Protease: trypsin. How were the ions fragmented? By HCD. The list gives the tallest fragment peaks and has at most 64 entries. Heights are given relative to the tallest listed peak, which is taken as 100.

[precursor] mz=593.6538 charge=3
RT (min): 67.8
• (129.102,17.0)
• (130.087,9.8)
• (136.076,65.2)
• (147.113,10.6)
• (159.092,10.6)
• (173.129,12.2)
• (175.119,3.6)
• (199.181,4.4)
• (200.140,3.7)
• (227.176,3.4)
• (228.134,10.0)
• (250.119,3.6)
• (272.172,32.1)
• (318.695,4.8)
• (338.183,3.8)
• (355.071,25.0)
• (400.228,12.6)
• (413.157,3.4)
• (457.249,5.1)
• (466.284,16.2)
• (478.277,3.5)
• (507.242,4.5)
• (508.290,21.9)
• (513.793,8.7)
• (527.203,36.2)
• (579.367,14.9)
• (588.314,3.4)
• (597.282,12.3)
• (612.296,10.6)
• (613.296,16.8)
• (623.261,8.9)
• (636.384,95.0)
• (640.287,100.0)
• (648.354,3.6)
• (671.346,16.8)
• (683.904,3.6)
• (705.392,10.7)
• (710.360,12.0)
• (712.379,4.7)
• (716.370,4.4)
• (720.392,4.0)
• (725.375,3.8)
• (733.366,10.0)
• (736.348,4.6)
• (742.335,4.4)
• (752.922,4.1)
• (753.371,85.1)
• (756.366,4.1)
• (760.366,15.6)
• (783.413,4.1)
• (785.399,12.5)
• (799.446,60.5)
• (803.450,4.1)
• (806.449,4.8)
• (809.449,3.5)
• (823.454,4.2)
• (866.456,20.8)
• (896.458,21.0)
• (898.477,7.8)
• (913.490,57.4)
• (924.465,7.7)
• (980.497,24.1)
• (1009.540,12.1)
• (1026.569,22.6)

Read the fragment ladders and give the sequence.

The 3+ precursor at m/z 593.6538 corresponds to a neutral mass of 1777.940 Da.

y series, read from the C-terminus, beginning at water plus a proton (19.018):
y1 147.113: +128.095 = K
y3 466.284: +319.171 = a mass that would fit R + Y
y4 579.367: +113.083 = L/I
y5 636.384: +57.017 = G
y6 799.446: +163.062 = Y
y7 913.490: +114.044 = N
y8 1026.569: +113.079 = L/I
From the last y ion to the intact peptide (MH+): 752.38 = a stretch that the mass alone does not identify

b series from the N-terminal end, starting value H+ (1.007):
b? 413.157: +412.150 = a stretch that the mass alone does not identify
b? 527.203: +114.046 = N
b? 640.287: +113.084 = L/I
b? 753.371: +113.084 = L/I
b? 866.456: +113.085 = L/I
b? 980.497: +114.041 = N

The steps fix [412.150]NLLLNYGL[319.171]K, where a mass stands for residues that they leave open. Mass does not tell L from I, so L stands for either.

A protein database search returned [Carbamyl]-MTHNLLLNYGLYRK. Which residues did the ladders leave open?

[Carbamyl]-MTH weighs 412.153, for the gap of 412.150.
YR weighs 319.164, for the gap of 319.171.
Its calculated mass is 1777.930 Da, and the precursor gives 1777.940.

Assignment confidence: secure
Assignments:
147.113	y1
466.284	y3
579.367	y4
636.384	y5
318.695	y5 2+
799.446	y6
400.228	y6 2+
913.490	y7
457.249	y7 2+
1026.569	y8
513.793	y8 2+
683.904	y11 2+
413.157	b3
527.203	b4
640.287	b5
753.371	b6
866.456	b7
980.497	b8
129.102	y1-H2O
130.087	y1-NH3
896.458	y7-NH3
1009.540	y8-NH3
623.261	b5-NH3
736.348	b6-NH3
612.296	a5
725.375	a6
199.181	internal-LL-CO
200.140	internal-NL-CO
227.176	internal-LL
228.134	internal-NL
478.277	internal-HNLL
136.076	imm. Y